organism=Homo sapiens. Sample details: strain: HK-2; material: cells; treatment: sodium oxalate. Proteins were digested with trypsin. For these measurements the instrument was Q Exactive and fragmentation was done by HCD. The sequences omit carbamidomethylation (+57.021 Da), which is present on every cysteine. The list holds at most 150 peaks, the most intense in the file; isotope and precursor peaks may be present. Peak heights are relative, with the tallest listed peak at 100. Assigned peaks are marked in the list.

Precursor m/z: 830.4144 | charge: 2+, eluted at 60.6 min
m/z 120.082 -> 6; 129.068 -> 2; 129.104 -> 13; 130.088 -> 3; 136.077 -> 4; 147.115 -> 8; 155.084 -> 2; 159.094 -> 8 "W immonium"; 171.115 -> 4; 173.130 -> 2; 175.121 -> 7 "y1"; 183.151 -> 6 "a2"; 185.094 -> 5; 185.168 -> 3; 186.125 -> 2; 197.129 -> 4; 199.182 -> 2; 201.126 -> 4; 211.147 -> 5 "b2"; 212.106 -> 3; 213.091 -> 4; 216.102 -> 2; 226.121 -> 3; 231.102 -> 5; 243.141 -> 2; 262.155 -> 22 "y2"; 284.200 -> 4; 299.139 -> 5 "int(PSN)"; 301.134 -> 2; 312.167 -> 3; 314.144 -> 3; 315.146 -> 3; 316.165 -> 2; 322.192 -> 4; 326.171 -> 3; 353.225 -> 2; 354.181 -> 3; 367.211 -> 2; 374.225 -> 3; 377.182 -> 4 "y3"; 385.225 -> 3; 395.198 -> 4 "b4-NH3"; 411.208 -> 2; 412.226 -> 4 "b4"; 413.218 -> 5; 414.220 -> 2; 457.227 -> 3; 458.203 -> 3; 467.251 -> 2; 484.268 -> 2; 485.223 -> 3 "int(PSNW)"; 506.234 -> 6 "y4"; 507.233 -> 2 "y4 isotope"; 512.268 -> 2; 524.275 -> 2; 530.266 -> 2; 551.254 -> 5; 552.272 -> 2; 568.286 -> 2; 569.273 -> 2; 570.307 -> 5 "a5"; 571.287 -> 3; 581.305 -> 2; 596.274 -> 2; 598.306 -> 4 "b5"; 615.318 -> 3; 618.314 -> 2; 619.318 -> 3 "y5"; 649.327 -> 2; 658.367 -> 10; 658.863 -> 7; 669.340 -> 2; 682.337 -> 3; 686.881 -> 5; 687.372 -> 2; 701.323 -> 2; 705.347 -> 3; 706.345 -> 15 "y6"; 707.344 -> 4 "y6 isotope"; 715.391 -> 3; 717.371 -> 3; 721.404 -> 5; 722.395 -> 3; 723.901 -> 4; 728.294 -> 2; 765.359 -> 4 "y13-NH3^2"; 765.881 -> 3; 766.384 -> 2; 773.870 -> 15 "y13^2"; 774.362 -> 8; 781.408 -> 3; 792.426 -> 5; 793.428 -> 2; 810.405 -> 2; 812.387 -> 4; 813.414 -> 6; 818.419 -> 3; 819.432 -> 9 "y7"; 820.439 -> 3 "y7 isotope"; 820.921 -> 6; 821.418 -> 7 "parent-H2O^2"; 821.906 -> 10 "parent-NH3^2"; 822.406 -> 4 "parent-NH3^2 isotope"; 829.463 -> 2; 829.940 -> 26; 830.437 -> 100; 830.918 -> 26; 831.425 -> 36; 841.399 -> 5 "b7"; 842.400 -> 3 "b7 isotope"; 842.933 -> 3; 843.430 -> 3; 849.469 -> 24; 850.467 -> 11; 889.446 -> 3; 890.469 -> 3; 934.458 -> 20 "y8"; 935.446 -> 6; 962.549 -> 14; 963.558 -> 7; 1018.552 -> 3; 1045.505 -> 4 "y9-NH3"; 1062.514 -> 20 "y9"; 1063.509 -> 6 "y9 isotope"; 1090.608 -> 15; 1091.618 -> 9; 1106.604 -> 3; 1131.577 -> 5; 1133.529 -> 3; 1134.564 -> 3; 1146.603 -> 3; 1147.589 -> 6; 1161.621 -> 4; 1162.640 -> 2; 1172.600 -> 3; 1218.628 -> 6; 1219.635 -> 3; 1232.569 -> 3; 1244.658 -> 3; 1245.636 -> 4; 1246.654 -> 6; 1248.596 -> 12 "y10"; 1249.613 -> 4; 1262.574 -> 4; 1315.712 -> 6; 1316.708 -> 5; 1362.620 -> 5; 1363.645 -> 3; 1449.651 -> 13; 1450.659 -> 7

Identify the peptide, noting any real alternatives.
LPSNWQDISLEDSR
Chance of being right: 99%
Lower-ranked matches: -

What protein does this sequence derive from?
Large ribosomal subunit protein mL50 (MRPL50, Q8N5N7), residues 82 to 95.

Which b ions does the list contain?
b2, b4, b5 and b7.